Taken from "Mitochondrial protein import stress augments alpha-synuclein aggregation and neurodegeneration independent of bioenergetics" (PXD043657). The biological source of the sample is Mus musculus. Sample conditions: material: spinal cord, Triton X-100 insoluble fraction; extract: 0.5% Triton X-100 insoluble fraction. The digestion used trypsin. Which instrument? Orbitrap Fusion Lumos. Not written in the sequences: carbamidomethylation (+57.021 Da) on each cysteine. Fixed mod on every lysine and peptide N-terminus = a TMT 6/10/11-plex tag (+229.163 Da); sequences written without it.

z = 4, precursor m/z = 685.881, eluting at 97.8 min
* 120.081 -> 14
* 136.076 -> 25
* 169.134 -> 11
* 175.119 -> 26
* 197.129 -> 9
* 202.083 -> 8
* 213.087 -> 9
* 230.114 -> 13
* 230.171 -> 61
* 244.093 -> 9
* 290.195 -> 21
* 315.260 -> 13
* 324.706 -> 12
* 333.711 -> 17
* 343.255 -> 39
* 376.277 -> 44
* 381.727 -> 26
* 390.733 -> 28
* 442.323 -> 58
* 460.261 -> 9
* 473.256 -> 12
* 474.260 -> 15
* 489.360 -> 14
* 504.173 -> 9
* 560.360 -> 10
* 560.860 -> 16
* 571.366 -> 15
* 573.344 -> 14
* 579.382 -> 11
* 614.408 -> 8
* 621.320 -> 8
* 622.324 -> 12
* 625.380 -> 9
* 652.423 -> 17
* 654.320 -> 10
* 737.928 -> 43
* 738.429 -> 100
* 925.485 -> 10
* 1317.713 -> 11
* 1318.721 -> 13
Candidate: LVHSNLEEDPEEVRVEFIK
Certainty: almost certain
Close rivals: none
Explained intensity: 53%
Stretches of unproven order: L6-D9, P10-E12, V13-F17
Ions assigned: 230.17 (whole tag); 442.32 (b2); 376.28 (y1); 737.93 (y10(2+)); 343.26 (b1); 390.73 (b5(2+)); 381.73 (b5-H2O(2+)); 290.20 (b3(2+)); 333.71 (b4(2+)); 120.08 (imm(F)); 489.36 (y2); 315.26 (a1); 324.71 (b4-H2O(2+)); 579.38 (b3); 560.36 (y7(2+)); 213.09 (internal DP); 202.08 (internal SN)